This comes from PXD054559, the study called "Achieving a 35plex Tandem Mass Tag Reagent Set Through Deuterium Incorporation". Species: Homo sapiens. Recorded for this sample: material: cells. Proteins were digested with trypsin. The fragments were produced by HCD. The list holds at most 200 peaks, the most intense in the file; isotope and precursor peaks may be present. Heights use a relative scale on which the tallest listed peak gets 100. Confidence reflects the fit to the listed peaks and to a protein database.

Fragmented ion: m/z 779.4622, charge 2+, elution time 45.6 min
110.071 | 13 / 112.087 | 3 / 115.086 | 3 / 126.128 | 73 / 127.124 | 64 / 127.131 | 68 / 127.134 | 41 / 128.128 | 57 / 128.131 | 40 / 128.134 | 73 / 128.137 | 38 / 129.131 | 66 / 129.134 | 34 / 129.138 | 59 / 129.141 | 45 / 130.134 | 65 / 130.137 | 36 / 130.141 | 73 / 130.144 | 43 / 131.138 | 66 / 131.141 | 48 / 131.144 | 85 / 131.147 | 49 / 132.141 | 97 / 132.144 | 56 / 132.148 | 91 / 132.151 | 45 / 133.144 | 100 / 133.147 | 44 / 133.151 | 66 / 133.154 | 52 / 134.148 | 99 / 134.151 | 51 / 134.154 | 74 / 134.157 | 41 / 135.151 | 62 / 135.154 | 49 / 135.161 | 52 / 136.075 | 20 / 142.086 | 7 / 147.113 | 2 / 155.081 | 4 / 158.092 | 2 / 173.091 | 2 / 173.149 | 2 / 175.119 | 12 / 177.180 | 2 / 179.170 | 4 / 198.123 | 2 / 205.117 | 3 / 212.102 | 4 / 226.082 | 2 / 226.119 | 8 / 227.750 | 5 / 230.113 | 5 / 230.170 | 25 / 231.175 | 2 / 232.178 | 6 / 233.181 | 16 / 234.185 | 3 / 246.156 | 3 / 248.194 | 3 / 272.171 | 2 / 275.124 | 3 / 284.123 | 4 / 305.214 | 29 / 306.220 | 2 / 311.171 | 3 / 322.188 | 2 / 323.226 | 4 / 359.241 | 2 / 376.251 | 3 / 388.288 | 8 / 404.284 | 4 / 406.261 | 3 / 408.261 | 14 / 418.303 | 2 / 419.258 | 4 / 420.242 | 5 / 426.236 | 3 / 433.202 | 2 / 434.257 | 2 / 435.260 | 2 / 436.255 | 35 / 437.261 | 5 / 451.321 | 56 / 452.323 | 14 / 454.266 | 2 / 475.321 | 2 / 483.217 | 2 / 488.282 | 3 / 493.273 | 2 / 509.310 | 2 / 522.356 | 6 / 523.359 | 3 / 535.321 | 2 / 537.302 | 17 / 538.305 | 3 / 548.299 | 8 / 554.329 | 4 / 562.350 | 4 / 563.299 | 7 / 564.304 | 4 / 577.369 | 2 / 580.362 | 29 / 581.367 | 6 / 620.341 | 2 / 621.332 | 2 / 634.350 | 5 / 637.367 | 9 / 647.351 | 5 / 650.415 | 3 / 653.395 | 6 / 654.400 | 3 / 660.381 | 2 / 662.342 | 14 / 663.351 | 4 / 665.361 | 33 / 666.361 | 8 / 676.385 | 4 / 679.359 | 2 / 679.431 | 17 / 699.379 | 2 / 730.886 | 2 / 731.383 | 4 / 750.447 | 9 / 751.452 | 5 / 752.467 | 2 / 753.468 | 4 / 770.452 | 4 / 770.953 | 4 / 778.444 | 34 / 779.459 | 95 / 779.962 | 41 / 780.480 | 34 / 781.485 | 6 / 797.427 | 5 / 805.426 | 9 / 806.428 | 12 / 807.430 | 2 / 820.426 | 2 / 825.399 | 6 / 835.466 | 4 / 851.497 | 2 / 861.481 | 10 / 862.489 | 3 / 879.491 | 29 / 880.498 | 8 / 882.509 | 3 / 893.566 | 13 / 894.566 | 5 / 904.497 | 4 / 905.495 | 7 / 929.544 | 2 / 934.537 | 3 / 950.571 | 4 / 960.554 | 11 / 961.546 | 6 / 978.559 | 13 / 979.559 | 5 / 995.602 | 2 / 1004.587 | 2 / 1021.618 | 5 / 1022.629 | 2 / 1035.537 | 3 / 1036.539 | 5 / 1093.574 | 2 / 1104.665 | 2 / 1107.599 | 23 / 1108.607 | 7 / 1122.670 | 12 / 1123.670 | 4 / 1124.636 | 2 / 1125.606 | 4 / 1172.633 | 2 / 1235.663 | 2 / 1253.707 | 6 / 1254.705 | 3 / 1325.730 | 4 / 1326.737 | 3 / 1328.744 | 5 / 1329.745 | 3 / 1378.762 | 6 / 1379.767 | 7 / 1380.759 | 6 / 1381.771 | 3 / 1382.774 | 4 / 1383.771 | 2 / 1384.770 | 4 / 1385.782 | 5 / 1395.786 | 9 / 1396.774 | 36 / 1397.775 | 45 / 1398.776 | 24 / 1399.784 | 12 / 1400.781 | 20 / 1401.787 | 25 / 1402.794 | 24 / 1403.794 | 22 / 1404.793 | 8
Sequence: [TMTpro]-MTQLTVEK[TMTpro]
Assignment confidence: secure
Modifications: a TMTpro tag on the N-terminus and a TMTpro tag on K8
Elemental formula: C56[13C]14H122N12[15N]4O20S
Calculated monoisotopic mass: 1556.9093 Da
Matched intensity: 77%
Bond coverage: 6 of 7
Protein: NBAS subunit of NRZ tethering complex (NBAS, A2RRP1)
Location: 834-841
Neutral mass: 1556.910 Da
Marked peaks: 126.128 is reporter; 127.124 is reporter; 127.131 is reporter; 127.134 is reporter; 128.128 is reporter; 128.131 is reporter; 128.134 is reporter; 128.137 is reporter; 129.131 is reporter; 129.134 is reporter; 129.138 is reporter; 129.141 is reporter; 130.134 is reporter; 130.137 is reporter; 130.141 is reporter; 130.144 is reporter; 131.138 is reporter; 131.141 is reporter; 131.144 is reporter; 131.147 is reporter; 132.141 is reporter; 132.144 is reporter; 132.148 is reporter; 132.151 is reporter; 133.144 is reporter; 133.147 is reporter; 133.151 is reporter; 133.154 is reporter; 134.148 is reporter; 134.151 is reporter; 134.154 is reporter; 134.157 is reporter; 135.151 is reporter; 135.154 is reporter; 135.161 is reporter; 305.214 is tag ion; 306.220 is tag ion isotope; 408.261 is a1+; 436.255 is b1+; 437.261 is b1+ isotope; 451.321 is y1+; 452.323 is y1+ isotope; 509.310 is a2+; 537.302 is b2+; 538.305 is b2+ isotope; 562.350 is y2-H2O+; 580.362 is y2+; 581.367 is y2+ isotope; 637.367 is a3+; 647.351 is b3-H2O+; 665.361 is b3+; 666.361 is b3+ isotope; 679.431 is y3+; 770.452 is precursor-H2O++; 770.953 is precursor-H2O++ isotope; 779.459 is precursor++; 779.962 is precursor++ isotope; 851.497 is a5+; 861.481 is b5-H2O+; 862.489 is b5-H2O+ isotope; 879.491 is b5+; 880.498 is b5+ isotope; 893.566 is y5+; 894.566 is y5+ isotope; 950.571 is a6+; 960.554 is b6-H2O+; 978.559 is b6+; 979.559 is b6+ isotope; 1004.587 is y6-NH3+; 1021.618 is y6+; 1022.629 is y6+ isotope; 1104.665 is y7-H2O+; 1107.599 is b7+; 1108.607 is b7+ isotope; 1122.670 is y7+; 1123.670 is y7+ isotope